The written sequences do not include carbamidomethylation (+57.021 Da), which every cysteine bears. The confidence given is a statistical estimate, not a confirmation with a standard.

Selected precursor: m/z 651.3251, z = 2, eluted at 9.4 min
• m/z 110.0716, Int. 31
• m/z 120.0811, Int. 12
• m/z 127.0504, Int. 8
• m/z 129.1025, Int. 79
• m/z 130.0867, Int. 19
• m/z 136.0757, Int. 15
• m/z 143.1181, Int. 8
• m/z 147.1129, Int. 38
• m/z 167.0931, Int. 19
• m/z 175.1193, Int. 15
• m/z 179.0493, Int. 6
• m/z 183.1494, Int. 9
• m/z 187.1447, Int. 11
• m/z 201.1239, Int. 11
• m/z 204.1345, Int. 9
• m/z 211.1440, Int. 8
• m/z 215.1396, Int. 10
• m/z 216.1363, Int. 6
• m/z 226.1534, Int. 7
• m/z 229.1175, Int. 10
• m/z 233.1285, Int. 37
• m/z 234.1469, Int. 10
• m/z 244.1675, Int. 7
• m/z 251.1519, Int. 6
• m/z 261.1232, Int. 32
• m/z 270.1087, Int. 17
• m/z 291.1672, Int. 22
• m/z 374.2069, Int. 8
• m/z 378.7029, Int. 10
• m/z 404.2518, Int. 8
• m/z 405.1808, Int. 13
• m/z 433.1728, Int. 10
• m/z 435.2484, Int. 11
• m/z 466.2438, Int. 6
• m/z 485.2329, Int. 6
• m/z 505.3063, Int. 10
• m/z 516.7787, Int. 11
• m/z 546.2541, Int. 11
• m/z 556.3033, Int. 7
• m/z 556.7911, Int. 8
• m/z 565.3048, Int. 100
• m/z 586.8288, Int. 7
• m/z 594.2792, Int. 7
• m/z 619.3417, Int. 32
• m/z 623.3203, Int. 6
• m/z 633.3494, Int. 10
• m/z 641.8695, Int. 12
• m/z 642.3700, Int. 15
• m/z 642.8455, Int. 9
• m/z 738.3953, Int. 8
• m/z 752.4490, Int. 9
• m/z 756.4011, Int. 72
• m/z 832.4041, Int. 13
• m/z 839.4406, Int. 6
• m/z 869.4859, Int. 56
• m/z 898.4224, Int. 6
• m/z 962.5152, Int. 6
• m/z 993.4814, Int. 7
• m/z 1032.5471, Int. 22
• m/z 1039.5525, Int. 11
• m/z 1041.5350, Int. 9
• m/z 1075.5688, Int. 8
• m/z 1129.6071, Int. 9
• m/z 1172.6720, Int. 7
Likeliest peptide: GDPYLHNTIGSK
Match confidence: 99%
Elemental formula: C57H88N16O19 | Precursor mass error: -4.2 ppm | Bond coverage: 9 of 11 | Precursor neutral mass: 1300.636 Da
Peaks accounted for:
m/z 110.07: immonium H
m/z 129.10: y1-H2O
m/z 130.09: y1-NH3
m/z 136.08: immonium Y
m/z 147.11: y1
m/z 187.14: int. TI-CO
m/z 215.14: int. TI
m/z 216.14: y2-H2O
m/z 233.13: int. PY-CO
m/z 234.15: y2
m/z 251.15: int. LH
m/z 261.12: int. PY
m/z 270.11: b3
m/z 291.17: y3
m/z 374.21: int. PYL
m/z 378.70: y7++
m/z 404.25: y4
m/z 405.18: a4
m/z 433.17: b4
m/z 435.25: y8++
m/z 466.24: int. LHNT
m/z 516.78: y9++
m/z 546.25: b5
m/z 556.30: y10-H2O++
m/z 556.79: y10-NH3++
m/z 565.30: y10++
m/z 619.34: y6
m/z 738.40: y7-H2O
m/z 756.40: y7
m/z 869.49: y8
m/z 993.48: b9-H2O
m/z 1032.55: y9
m/z 1129.61: y10

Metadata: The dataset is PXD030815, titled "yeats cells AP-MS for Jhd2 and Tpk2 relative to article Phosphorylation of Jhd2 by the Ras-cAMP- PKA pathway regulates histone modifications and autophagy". The biological material was derived from Saccharomyces cerevisiae. The sample: material: affinity-purified protein complexes from cell lysate; medium: YPD rich medium; time: grown to OD600 1.0; extract: anti-FLAG or IgG bead affinity purification, on-bead trypsin digest. The digestion used trypsin. Acquisition: HCD on Q Exactive HF.